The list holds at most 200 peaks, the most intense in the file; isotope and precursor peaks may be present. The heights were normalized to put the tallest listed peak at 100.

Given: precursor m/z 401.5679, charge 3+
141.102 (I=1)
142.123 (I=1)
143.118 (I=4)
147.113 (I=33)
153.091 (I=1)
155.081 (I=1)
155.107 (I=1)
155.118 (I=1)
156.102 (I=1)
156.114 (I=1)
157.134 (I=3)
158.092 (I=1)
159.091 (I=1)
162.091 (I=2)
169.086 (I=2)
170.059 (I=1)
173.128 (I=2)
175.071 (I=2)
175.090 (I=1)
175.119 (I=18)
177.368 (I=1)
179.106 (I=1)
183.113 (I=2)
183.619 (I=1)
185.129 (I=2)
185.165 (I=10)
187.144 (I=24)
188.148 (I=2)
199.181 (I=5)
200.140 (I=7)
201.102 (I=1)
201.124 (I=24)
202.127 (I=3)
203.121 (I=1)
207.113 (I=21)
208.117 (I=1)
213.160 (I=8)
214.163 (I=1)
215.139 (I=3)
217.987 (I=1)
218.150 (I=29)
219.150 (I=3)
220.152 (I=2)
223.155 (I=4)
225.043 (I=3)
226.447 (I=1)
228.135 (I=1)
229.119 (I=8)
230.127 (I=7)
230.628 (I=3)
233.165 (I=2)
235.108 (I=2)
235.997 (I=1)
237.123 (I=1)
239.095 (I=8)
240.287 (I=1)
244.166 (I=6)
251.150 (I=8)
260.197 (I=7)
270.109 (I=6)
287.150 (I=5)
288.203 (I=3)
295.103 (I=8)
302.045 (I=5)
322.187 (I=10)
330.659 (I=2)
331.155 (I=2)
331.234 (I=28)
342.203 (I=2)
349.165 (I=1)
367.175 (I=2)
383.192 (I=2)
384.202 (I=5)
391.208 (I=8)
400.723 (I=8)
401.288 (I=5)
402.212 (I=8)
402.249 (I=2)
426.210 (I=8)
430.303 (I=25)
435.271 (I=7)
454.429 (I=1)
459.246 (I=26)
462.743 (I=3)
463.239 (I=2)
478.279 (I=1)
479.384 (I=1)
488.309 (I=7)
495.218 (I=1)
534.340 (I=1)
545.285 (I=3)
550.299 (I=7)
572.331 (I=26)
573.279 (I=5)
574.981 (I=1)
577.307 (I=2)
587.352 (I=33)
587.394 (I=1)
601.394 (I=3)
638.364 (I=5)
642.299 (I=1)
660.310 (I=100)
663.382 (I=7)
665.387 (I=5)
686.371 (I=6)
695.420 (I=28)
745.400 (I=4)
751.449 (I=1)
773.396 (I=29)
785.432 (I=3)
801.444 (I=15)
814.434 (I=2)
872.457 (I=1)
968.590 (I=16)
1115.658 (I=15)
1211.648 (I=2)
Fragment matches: y1 at 147.113, y2 at 218.150, y3 at 331.234, y4 at 430.303, y9 at 968.590, y10 at 1115.658, b2 at 235.108, b3 at 391.208, b5 at 545.285, b6 at 660.310, b6^2+ at 330.659, b7 at 773.396, b8 at 872.457, y2-H2O at 200.140, y2-NH3 at 201.124, b6-H2O at 642.299, a2 at 207.113, a7 at 745.400, int. PG at 155.081, int. LA-CO at 157.134, int. LA at 185.129, int. IV-CO at 185.165, int. IV at 213.160, int. DI at 229.119, int. PGD at 270.109, int. PGDI at 383.192, int. RPGD at 426.210, y2-NH3 M+1 at 202.127, a2 M+1 at 208.117, int. IV M+1 at 214.163
Peptide call: SFRPGDIVLAK
Estimated confidence: 99%
Chemical formula: C55H91N15O15
Calculated monoisotopic mass: 1201.6819 Da
Error: -0.0 ppm
Matched intensity: 50%
Bond coverage: 9 of 10
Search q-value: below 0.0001
Species: Mus musculus
Precursor neutral mass: 1201.682 Da

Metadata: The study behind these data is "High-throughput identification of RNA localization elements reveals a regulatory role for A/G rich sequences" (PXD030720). The biological material was derived from Mus musculus. The sample: material: RNA pull-down eluate from differentiated neuronal cell lysate; extract: desthiobiotinylated RNA affinity purification. Digestion of the proteins employed trypsin. These spectra were measured on Q Exactive HF. Processing: isotope clusters collapsed and converted to charge 1; other peaks left as measured.